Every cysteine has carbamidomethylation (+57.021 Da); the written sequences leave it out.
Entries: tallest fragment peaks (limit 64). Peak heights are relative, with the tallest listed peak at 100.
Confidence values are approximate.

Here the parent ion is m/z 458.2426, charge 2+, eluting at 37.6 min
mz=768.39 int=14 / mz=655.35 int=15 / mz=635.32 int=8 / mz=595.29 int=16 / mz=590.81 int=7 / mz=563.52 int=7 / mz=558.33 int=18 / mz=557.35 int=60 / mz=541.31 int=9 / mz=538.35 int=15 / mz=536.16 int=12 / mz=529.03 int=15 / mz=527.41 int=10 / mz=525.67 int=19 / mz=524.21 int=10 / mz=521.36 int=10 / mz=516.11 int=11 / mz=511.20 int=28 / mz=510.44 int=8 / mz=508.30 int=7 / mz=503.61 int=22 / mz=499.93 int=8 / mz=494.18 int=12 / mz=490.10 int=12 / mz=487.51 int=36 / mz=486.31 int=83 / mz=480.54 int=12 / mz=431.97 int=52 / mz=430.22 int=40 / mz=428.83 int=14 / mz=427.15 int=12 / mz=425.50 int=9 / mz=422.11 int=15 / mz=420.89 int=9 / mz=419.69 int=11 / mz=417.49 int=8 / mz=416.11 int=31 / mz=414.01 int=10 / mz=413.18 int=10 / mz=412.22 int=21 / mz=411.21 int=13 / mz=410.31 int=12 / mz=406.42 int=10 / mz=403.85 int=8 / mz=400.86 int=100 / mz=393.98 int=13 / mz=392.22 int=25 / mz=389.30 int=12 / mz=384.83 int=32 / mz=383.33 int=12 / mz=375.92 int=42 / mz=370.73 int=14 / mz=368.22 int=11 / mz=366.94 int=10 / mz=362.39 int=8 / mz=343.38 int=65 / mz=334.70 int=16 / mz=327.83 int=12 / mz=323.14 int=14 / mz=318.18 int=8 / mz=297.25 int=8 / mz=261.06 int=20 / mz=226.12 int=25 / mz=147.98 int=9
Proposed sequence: DDKAPKIE, near certain
PTMs: none
Formula: C39H66N10O15
Monoisotopic mass: 914.4709 Da
Error: -0.3 ppm
Backbone bonds with an ion: 7 of 7
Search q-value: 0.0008
Protein: Heat shock protein 90 homolog (swo1, P41887)
Precursor neutral mass: 914.471 Da
Assigned peaks:
  147.98 y1
  261.06 y2
  343.38 y6^2
  384.83 b7^2
  389.30 y3
  400.86 y7^2
  412.22 b4-H2O
  430.22 b4
  486.31 y4
  487.51 y4 iso1
  557.35 y5
  558.33 y5 iso1
  655.35 b6
  768.39 b7

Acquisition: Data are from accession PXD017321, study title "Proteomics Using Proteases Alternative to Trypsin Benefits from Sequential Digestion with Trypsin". The sample originates from Schizosaccharomyces pombe OY26. Sample details: strain: oy26; material: whole cell lysate; extract: in-gel digest with AspN. The digestion used Asp-N. Instrument: LTQ Orbitrap Elite; fragmentation: CID. Fragments were measured at unit resolution, so match them within 0.5 m/z.